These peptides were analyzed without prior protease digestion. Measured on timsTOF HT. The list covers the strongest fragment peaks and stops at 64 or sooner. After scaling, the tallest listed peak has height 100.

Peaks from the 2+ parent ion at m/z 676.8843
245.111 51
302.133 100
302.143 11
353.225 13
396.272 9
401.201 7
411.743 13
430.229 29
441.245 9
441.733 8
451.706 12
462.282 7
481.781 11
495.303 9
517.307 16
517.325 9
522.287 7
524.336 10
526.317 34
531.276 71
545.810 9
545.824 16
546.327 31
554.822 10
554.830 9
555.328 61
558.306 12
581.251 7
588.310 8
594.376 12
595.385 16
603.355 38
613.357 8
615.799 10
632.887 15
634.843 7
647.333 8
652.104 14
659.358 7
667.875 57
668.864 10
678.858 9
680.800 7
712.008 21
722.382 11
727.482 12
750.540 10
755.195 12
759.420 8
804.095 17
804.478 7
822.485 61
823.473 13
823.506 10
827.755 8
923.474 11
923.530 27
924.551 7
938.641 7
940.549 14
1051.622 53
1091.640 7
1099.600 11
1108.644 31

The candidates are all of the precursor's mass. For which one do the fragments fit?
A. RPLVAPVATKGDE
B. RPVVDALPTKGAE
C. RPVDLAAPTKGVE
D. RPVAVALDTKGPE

Answer: D (RPVAVALDTKGPE). Count of matched b and y ions: 3 for A, 3 for B, 3 for C and 15 for D.

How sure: confident
Matched peaks: 245.111 [y2] | 302.133 [y3] | 353.225 [b3] | 401.201 [internal ALDT] | 411.743 [b8(2+)] | 430.229 [y4] | 517.307 [b10-H2O(2+)] | 526.317 [b10(2+)] | 531.276 [y5] | 545.824 [b11-H2O(2+)] | 554.830 [b11(2+)] | 594.376 [b6] | 603.355 [b12(2+)] | 667.875 [precursor-H2O(2+)] | 804.478 [b8-H2O] | 822.485 [b8] | 923.530 [b9] | 1051.622 [b10] | 1099.600 [y11] | 1108.644 [b11]